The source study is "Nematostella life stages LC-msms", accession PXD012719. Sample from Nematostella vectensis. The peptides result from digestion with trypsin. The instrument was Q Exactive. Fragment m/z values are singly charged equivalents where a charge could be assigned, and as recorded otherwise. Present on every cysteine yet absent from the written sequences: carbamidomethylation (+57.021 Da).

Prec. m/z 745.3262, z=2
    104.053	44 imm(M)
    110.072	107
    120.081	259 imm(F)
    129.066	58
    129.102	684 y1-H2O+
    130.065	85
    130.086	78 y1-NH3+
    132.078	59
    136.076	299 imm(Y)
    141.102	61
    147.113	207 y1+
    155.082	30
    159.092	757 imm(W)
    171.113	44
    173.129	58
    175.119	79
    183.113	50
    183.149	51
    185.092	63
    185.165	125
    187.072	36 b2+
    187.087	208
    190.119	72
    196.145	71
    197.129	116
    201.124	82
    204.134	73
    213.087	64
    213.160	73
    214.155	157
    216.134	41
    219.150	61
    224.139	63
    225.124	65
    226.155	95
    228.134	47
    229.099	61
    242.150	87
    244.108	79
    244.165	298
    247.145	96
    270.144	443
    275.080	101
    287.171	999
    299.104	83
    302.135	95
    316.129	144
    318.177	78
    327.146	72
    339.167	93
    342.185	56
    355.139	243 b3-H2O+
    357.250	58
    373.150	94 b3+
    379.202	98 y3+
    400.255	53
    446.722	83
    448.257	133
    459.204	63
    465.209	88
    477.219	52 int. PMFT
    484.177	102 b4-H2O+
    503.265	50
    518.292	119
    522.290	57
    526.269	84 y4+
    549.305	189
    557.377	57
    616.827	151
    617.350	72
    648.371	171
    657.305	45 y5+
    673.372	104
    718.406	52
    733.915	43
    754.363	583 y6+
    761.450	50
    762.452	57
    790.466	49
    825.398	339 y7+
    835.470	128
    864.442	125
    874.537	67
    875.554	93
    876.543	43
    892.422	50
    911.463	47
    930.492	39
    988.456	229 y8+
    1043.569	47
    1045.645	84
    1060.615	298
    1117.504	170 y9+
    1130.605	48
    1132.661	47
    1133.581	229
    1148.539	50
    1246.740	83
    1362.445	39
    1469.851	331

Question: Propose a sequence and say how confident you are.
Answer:
#1 EGWEYAPMFTMK (confidence 99%)

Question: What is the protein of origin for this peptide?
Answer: C2 domain-containing protein (NEMVEDRAFT_v1g50268, A7SHC0), residues 850 to 861.

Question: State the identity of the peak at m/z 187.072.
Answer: m/z 187.072 represents b2+, namely the first 2 residues (EG), charge 1+.

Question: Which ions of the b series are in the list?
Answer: b2 and b3.

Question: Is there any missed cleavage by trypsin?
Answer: Missed cleavages: none.